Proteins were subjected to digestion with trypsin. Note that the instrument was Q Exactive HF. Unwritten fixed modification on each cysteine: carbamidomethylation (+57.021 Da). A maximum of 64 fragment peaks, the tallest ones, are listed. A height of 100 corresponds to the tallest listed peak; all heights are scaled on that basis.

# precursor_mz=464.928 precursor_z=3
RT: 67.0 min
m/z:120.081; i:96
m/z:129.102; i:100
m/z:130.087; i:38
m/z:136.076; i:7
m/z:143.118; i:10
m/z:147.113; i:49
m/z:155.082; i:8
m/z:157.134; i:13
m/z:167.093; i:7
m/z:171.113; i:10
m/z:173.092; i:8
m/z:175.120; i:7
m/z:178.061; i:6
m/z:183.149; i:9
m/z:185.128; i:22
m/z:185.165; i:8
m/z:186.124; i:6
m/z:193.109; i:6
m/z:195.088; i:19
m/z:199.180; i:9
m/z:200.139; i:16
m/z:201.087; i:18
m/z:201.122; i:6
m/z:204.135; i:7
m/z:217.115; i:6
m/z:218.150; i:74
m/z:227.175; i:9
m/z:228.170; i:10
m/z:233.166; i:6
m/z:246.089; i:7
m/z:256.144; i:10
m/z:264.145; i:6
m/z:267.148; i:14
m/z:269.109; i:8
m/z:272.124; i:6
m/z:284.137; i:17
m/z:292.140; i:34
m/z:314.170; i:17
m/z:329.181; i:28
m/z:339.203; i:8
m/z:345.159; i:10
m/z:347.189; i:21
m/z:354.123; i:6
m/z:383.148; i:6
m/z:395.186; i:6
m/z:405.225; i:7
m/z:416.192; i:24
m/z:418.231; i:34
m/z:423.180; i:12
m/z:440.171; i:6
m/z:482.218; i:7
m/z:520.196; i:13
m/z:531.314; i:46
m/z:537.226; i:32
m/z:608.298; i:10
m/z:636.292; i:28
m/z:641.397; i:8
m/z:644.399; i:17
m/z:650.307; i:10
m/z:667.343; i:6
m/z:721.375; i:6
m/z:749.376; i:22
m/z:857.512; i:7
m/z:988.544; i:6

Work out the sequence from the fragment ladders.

The neutral mass of the precursor (m/z 464.928, 3+) is 1391.762 Da.

y ions read from the C-terminal end; the starting point is water plus a proton (19.018):
y1 147.113: +128.095 = K
y2 218.150: +71.037 = A
y3 347.189: +129.039 = E
y4 418.231: +71.042 = A
y5 531.314: +113.083 = L/I
y6 644.399: +113.085 = L/I
y8 857.512: +213.113 = a gap that may be G + R, or N + V (this step gives no order)
y9 988.544: +131.032 = M
Delta mass, final y ion to intact peptide (MH+): 404.23 = a gap of unknown composition

b series, reading in from the N-terminus, initial value a proton (1.007):
b 405.225: +404.218 = a gap of unknown composition
b 650.307: +245.082 = a gap that may be M + N (this step gives no order)
b 749.376: +99.069 = V

From b 650.307, y 857.512 and the neutral mass: 114.04 = N

These steps get as far as [404.218 Da]MNVLLAEAK, leaving the gaps open. L is written for L/I.

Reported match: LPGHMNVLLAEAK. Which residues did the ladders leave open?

404.218: LPGH, 404.217 by calculation
Calculated mass 1391.760 Da; observed 1391.762 Da.

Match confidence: 99%
Assignments:
ion	m/z
y1 +K	147.11
y2 +A	218.15
y3 +E	347.19
y4 +A	418.23
y5 +L	531.31
y6 +L	644.40
y8 +NV	857.51
y9 +M	988.54
b4	405.23
b6 +MN	650.31
b7 +V	749.38
y1-H2O	129.10
y1-NH3	130.09
y2-H2O	200.14
y2-NH3	201.12
y3-H2O	329.18
a2	183.15
int(AEA)	272.12
int(PGH)	292.14
int(LAE)	314.17
int(MNV)	345.16
int(HMN)	383.15
int(PGHM)	423.18
int(GHMN)	440.17
int(HMNV)	482.22
int(PGHMN)	537.23
int(PGHMNV)	636.29